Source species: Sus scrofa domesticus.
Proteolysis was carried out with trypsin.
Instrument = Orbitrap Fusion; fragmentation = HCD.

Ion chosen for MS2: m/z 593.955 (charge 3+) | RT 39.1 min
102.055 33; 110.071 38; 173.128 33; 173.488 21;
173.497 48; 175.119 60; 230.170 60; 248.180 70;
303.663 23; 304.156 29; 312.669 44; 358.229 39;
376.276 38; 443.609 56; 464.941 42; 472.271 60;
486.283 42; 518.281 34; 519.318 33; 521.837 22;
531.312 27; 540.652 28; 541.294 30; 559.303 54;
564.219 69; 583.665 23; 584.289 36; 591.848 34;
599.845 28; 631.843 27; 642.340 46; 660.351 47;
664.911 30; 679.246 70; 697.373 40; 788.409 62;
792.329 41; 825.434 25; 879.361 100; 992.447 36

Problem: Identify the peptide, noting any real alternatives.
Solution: (+229.16)-GANSTQLSIDNC(+57.02)DR
Certainty: almost certain

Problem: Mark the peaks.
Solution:
879.361	y7
679.246	y5
564.219	y4
788.409	b6
175.119	y1
472.271	b3
230.170	tag ion
559.303	b4
660.351	b5
642.340	b5-H2O
792.329	y6
358.229	b2
992.447	y8
541.294	b4-H2O
531.312	a4

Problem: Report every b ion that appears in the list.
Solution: b2, b3, b4, b5 and b6.